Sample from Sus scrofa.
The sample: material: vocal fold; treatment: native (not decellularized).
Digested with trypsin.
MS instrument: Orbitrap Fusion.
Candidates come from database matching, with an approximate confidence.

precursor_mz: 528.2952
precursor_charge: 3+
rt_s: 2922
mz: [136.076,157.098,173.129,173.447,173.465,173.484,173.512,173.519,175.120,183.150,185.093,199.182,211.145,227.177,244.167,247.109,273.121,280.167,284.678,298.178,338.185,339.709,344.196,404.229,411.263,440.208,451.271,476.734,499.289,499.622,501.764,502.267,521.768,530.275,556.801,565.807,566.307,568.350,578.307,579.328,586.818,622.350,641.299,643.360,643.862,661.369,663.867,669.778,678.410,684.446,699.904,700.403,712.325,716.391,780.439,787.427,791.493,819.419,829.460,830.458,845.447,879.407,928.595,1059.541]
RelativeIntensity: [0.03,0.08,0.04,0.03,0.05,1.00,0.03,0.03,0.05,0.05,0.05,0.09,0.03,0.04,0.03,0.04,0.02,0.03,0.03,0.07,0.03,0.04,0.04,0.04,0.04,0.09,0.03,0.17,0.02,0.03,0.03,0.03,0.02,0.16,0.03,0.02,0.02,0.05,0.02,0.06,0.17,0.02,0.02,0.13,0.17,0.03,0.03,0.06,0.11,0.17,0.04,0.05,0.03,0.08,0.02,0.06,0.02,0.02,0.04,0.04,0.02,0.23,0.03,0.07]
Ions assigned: 643.862 y11^2+ iso1, 586.818 y10^2+, 530.275 y9^2+, 643.360 y11^2+, 716.391 y5, 157.098 a2, 298.178 b3, 1059.541 y9, 579.328 y4, 787.427 y6, 185.093 b2, 175.120 y1, 700.403 y12^2+ iso1, 411.263 b4, 699.904 y12^2+, 502.267 y8^2+ iso1, 501.764 y8^2+, 136.076 immonium Y, 499.622 y13^3+ iso1, 338.185 y2, 451.271 y3, 280.167 b3-H2O, 273.121 int GSQ, 499.289 y13^3+, 578.307 y10-NH3^2+
Sequence: SPILLGSQAHQIYR
Match confidence: 0.99
Other candidates: -
Molecular formula: C71H115N21O20 | Theoretical neutral mass: 1581.8627 Da | Precursor mass error: +0.7 ppm | Explained intensity: 35% | Bonds covered: 12 of 13 | Order not shown by the fragments: S7-Q8